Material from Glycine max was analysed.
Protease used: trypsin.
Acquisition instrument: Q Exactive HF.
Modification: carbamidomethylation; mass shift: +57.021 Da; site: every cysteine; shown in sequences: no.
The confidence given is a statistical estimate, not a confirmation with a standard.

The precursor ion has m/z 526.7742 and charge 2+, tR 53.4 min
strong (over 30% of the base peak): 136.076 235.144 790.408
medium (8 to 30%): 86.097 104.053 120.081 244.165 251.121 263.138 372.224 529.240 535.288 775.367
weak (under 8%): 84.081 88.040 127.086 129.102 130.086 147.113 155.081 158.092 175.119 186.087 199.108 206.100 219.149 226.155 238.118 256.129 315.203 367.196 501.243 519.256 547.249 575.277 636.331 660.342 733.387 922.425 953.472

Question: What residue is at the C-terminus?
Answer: Lysine (K)

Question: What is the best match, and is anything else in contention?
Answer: VYGPTYGAPK 99%

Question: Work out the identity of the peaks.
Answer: 84.081: imm(K-NH3), 127.086: int GP-CO, 129.102: y1-H2O+, 130.086: y1-NH3+, 136.076: imm(Y), 147.113: y1+, 155.081: int GP, 199.108: int PT, 226.155: y2-H2O+, 235.144: a2+, 238.118: int GPT-H2O, 244.165: y2+, 256.129: int GPT, 263.138: b2+, 315.203: y3+, 367.196: y7++, 372.224: y4+, 535.288: y5+, 636.331: y6+, 733.387: y7+, 790.408: y8+, 953.472: y9+

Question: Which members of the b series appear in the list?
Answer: b2.

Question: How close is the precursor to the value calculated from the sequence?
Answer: The calculated m/z is 526.7742, so the error is 0.0 ppm.

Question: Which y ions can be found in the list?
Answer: y1, y2, y3, y4, y5, y6, y7, y8 and y9.

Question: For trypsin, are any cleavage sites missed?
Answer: It has none.